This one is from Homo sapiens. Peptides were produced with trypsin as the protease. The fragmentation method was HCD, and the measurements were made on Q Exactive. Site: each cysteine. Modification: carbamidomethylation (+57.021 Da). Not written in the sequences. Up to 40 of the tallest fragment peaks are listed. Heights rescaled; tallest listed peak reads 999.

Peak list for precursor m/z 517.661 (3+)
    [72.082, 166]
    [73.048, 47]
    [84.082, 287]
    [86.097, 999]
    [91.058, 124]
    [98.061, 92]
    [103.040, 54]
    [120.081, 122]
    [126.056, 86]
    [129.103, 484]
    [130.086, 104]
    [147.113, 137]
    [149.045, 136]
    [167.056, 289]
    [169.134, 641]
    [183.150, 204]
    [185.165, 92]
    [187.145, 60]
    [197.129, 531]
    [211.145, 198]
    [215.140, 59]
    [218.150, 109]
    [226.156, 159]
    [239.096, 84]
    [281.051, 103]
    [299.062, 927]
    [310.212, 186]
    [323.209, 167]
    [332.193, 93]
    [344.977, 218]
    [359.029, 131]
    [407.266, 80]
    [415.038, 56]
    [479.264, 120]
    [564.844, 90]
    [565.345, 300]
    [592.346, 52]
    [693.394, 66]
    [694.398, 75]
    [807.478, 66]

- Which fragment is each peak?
  147.113: y1 +K
218.150: y2 +A
332.193: y3 +N
479.264: y4 +F
592.346: y5 +L
693.394: y6 +T
564.844: y10 2+
211.145: b2 +LP
310.212: b3 +V
129.103: y1-H2O
130.086: y1-NH3
183.150: a2
323.209: int(PPK)
407.266: int(PVLP)
72.082: immonium V
84.082: immonium K-NH3
86.097: immonium L/I
120.081: immonium F

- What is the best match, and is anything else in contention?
  LPVLPPKLTLFNAK
Conf.: confident
Also possible: none